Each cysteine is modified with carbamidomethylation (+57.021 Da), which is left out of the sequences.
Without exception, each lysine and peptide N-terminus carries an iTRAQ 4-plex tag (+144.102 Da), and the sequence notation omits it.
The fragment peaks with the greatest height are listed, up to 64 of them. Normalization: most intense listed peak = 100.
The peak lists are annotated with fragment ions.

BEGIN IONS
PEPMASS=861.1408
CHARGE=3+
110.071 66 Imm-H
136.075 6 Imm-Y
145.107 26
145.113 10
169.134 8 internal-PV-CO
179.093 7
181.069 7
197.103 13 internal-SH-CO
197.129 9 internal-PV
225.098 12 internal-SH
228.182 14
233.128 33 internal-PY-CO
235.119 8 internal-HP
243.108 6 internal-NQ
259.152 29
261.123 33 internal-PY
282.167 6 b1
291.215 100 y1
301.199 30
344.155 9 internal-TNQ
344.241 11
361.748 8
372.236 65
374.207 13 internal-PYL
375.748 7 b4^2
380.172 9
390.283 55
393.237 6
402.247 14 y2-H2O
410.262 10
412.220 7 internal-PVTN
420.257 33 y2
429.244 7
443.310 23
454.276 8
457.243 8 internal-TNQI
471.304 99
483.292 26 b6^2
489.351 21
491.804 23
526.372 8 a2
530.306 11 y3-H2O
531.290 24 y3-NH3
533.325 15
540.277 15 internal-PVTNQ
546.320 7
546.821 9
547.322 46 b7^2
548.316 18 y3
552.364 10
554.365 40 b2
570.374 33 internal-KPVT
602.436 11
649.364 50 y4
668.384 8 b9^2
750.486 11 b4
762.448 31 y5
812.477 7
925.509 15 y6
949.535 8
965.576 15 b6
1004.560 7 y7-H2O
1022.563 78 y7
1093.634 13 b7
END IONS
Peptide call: HKPVTNQIESHPYLTQEK
Reliability: almost certain, 99%
Molecular formula: C107[13C]9H185N30[15N]3O33
Calculated monoisotopic mass: 2580.4026 Da
Precursor error: -0.8 ppm
Explained intensity: 61%
Backbone bonds with an ion: 13 of 17
Species: Mus musculus
Order taken from the database: P3-V4, T5-N6, I8-E9, S10-H11

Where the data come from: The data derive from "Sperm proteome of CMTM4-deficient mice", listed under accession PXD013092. The material is from Mus musculus. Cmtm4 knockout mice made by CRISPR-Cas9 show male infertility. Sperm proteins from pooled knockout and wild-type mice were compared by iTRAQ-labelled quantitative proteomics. The sample: material: sperm; itraq mix: Cmtm4 knockout and wild type. Proteolytic enzyme: trypsin. Tandem mass spectra were obtained on Q Exactive.